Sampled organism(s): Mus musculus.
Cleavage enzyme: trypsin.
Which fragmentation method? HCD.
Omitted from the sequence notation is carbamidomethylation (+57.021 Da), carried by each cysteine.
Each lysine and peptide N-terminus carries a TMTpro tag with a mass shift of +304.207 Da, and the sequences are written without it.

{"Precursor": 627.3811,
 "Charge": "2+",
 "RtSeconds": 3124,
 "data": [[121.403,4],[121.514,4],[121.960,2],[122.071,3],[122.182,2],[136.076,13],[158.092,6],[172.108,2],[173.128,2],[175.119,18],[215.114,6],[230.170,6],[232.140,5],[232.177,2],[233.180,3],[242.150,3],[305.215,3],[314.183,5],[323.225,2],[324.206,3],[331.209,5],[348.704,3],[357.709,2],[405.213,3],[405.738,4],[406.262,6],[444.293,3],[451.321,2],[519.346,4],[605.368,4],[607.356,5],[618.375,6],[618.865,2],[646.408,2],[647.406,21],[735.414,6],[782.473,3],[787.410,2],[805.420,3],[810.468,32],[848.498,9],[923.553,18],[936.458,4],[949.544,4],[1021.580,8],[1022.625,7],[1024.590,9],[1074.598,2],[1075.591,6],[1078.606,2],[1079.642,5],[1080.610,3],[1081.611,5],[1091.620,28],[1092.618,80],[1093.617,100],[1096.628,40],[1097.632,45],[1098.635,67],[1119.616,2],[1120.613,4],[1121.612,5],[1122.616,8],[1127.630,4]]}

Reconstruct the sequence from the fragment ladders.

Precursor m/z = 627.3811, charge = 2+, neutral mass = 1252.748 Da.

y series | from C-terminus | start H2O + H+ (19.018):
y1 175.119: +156.101 = R
y2 232.140: +57.021 = G
y3 331.209: +99.069 = V
y4 444.293: +113.084 = L/I
y5 607.356: +163.063 = Y
y6 735.414: +128.058 = Q
y7 848.498: +113.084 = L/I
What is left from the last y ion to MH+: 405.26 = T with the terminal +304.21

With a proton (1.007) as the starting point, the b ladder from the N-terminus reads:
b1 406.262: +405.255 = T with the terminal +304.21
b2 519.346: +113.084 = L/I
b3 647.406: +128.060 = Q
b4 810.468: +163.062 = Y
b5 923.553: +113.085 = L/I
b6 1022.625: +99.072 = V
b7 1079.642: +57.017 = G
End of the b ladder to MH+ - H2O: 156.10 = R

The matching sequence is TLQYIVGR, which has a calculated mass of 1252.746 Da. The masses do not tell L from I, so that choice is not read from the ladders.

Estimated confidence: 99%
Annotated peaks:
136.076  imm(Y)
158.092  y1-NH3
175.119  y1
215.114  y2-NH3
232.140  y2
305.215  cleaved tag
314.183  y3-NH3
331.209  y3
405.213  internal LQY
406.262  b1
444.293  y4
519.346  b2
607.356  y5
618.375  precursor-H2O^2+
618.865  precursor-NH3^2+
647.406  b3
735.414  y6
782.473  a4
810.468  b4
848.498  y7
923.553  b5
1022.625  b6
1079.642  b7